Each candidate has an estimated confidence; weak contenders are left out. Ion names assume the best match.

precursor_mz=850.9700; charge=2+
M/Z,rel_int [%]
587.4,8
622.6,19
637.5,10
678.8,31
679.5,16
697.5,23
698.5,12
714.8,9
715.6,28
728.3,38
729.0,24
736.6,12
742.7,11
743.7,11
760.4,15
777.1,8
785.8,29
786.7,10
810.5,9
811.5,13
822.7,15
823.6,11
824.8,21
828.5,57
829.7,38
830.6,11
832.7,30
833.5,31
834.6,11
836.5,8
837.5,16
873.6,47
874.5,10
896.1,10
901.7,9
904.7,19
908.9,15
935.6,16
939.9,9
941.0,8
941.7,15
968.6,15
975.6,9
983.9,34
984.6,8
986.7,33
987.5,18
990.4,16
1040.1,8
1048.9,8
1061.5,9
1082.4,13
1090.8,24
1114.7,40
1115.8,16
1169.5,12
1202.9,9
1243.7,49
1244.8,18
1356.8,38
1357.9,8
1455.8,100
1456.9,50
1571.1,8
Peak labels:
| m/z | ion |
|---|---|
| 587.4 | y5 |
| 715.6 | y6 +Q |
| 828.5 | y7 +L |
| 941.7 | y8 +I |
| 760.4 | b7 |
| 873.6 | b8 +I |
| 986.7 | b9 +L |
| 1114.7 | b10 +Q |
| 1243.7 | b11 +E |
| 1356.8 | b12 +L |
| 1455.8 | b13 +V |
| 697.5 | y6-H2O |
| 811.5 | y7-NH3 |
| 1571.1 | y14-NH3 |
| 968.6 | b9-H2O |
| 698.5 | y6-H2O iso1 |
| 874.5 | b8 iso1 |
| 987.5 | b9 iso1 |
| 1115.8 | b10 iso1 |
| 1244.8 | b11 iso1 |
| 1357.9 | b12 iso1 |
| 1456.9 | b13 iso1 |
Candidate: IITTSDEILQELVNL (prob. 0.99)
PTMs: none | Elemental formula: C75H129N17O27 | Species: Bacillus subtilis | Precursor neutral mass: 1699.925 Da | Cleavage: one end was not made by the enzyme

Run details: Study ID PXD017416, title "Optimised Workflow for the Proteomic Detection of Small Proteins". Source organism: Bacillus subtilis subsp. subtilis str. 168. The protease here was trypsin. The experiment used CID for fragmentation. Low-resolution MS/MS; allow 0.5 m/z on fragment masses.